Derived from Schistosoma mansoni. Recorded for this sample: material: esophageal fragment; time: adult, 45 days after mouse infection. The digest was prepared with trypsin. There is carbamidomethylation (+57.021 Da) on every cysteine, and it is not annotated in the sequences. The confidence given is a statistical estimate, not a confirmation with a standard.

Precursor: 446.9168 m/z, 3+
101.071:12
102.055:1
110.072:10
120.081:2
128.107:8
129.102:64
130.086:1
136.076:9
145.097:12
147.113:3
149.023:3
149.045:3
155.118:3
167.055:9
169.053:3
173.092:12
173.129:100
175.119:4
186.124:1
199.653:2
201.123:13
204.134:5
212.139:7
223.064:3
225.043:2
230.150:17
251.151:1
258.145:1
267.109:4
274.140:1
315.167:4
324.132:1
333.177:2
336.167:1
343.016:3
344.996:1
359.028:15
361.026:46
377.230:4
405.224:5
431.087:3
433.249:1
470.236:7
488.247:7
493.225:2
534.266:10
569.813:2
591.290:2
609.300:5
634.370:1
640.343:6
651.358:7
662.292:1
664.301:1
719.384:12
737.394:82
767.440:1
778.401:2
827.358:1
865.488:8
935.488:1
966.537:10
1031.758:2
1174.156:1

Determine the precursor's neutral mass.
1337.729 Da = 3 × (m/z − 1.00728).

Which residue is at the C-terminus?
It is lysine (K).

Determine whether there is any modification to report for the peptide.
No reportable modification.

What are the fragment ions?
147.113 y(1)
204.134 y(2)
333.177 y(3)
470.236 y(4)
640.343 y(6)
737.394 y(7)
865.488 y(8)
433.249 y(8)(2+)
966.537 y(9)
569.813 y(11)(2+)
201.123 b(2)
129.102 y(1)-18
130.086 y(1)-17
186.124 y(2)-18
315.167 y(3)-18
719.384 y(7)-18
173.129 a(2)
145.097 internal TA-28
173.092 internal TA
212.139 internal TK-18
230.150 internal TK
251.151 internal LH
267.109 internal HE
274.140 internal TAT
324.132 internal HEG
405.224 internal PGLH
534.266 internal PGLHE
591.290 internal PGLHEG
102.055 immonium E
110.072 immonium H

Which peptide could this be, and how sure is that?
TVTATKPGLHEGK
Conf.: 0.99